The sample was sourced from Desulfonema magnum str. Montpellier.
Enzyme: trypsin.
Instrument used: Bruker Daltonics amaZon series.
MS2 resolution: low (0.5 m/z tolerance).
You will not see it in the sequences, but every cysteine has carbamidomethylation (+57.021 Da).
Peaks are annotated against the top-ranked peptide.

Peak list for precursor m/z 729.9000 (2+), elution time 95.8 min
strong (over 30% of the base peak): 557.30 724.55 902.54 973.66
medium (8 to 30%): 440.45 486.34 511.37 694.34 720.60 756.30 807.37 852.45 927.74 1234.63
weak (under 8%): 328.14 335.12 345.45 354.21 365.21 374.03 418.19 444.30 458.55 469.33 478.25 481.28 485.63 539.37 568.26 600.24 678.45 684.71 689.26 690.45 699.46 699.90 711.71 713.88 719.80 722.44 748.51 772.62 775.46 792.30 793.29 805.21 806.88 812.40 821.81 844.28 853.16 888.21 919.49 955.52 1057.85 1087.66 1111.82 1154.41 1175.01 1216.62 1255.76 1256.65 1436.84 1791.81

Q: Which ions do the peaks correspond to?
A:
y4: 418.19
y7 +TTQ: 748.51
y9 +PG: 902.54
y10 +A: 973.66
b5: 486.34
b6 +A: 557.30
b9 +PGT: 812.40
b13: 1255.76
y10-H2O: 955.52
b5-NH3: 469.33
b6-H2O: 539.37
parent-H2O(2+): 720.60

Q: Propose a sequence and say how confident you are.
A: {"MGALLAPGTTQLTGK": "very high"}